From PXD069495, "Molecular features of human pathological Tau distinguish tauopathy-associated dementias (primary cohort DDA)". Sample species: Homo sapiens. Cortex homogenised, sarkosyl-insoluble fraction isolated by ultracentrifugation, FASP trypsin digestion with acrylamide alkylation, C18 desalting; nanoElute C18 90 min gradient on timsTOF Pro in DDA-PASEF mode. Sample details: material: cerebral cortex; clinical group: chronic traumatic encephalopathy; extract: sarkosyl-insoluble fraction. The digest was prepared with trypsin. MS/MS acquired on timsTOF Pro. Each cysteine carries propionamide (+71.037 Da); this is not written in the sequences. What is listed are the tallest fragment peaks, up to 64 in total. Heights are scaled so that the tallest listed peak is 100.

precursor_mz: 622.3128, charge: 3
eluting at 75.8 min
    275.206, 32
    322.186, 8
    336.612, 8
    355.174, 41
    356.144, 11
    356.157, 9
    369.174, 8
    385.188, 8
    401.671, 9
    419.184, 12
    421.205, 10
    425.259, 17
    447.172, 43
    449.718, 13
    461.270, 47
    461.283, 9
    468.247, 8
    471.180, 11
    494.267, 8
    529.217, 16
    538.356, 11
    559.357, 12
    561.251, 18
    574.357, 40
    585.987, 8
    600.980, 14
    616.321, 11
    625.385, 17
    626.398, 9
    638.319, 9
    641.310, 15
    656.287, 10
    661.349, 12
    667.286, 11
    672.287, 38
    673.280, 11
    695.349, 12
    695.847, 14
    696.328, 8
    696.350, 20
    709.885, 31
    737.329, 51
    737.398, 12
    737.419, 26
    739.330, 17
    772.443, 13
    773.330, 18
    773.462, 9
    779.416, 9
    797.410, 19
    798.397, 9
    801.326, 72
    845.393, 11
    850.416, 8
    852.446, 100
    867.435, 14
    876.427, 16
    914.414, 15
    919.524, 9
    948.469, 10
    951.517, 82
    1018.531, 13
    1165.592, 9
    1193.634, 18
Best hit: [+27.9949]-LMCPQEIVDYIADKK (0.90)
Precursor mass error: +3.0 ppm; Explained intensity: 48%; Cleavages seen: 10 of 14; Source protein: Acyl carrier protein, mitochondrial (NDUFAB1, O14561); Taxon: Homo sapiens; Order taken from the database: L1-C3, A12-D13
Annotated peaks: 275.21 y2; 419.18 a3; 447.17 b3; 461.27 y4; 468.25 internal PQEI; 574.36 y5; 661.35 y11^2; 672.29 b5; 709.89 y12^2; 737.42 y6; 773.33 a6; 801.33 b6; 852.45 y7; 914.41 b7; 951.52 y8; 1193.63 y10